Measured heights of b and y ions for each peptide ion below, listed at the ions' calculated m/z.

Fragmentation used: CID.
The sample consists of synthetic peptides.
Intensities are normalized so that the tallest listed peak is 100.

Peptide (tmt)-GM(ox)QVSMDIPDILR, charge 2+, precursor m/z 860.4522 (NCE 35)
401.287	30	y3
613.367	10	y5
726.451	100	y6
994.453	50	b7
1107.538	10	b8

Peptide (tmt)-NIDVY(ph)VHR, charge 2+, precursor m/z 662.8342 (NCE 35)
312.178	5	y2
344.213	23	b1
377.176	1	y5^2+
411.246	5	y3
457.297	22	b2
491.231	2	y7^2+
572.324	100	b3
575.778	13	b7^2+
654.276	87	y4
671.393	8	b4
753.344	81	y5
868.371	26	y6
914.422	9	b5
981.455	15	y7
1013.491	14	b6
1150.550	31	b7

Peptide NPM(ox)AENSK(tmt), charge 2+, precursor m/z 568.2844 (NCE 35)
212.103	3	b2
359.138	7	b3
376.276	20	y1
430.175	13	b4
462.737	24	y6^2+
463.308	29	y2
511.263	100	y7^2+
559.218	71	b5
577.351	30	y3
673.261	7	b6
706.393	30	y4
760.293	9	b7
777.430	30	y5
924.466	4	y6

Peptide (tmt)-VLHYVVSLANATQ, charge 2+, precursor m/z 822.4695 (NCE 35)
329.239	2	b1
433.204	2	y4
442.323	2	b2
470.795	8	b6^2+
504.241	2	y5
514.311	7	b7^2+
570.853	6	b8^2+
579.382	5	b3
601.812	3	y11^2+
606.371	23	b9^2+
617.325	2	y6
658.354	4	y12^2+
663.393	46	b10^2+
698.911	100	b11^2+
704.357	6	y7
742.445	10	b4
749.435	75	b12^2+
803.426	4	y8
841.513	10	b5
902.494	2	y9
940.582	20	b6
1027.614	5	b7
1065.557	2	y10
1140.698	9	b8
1211.735	11	b9
1315.700	3	y12
1325.778	1	b10
1396.815	1	b11
1497.863	3	b12

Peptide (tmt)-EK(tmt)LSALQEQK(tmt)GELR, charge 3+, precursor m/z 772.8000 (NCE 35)
288.203	19	y2
358.739	2	b2^2+
359.213	3	b1
415.281	2	b3^2+
416.266	2	y5^2+
417.246	1	y3
458.797	5	b4^2+
474.267	5	y4
480.295	14	y6^2+
494.316	8	b5^2+
544.817	4	y7^2+
550.858	4	b6^2+
608.846	2	y8^2+
614.887	14	b7^2+
665.388	4	y9^2+
679.408	9	b8^2+
700.907	3	y10^2+
716.471	4	b2
743.438	5	b9^2+
744.423	10	y11^2+
800.965	4	y12^2+
829.555	4	b3
831.525	3	y5
916.587	3	b4
922.066	9	b10^2+
950.577	6	b11^2+
959.584	5	y6
979.594	11	y13^2+
987.624	3	b5
1015.098	100	b12^2+
1071.641	35	b13^2+
1088.626	3	y7
1100.708	4	b6
1216.685	3	y8
1228.767	2	b7
1329.769	3	y9
1357.809	7	b8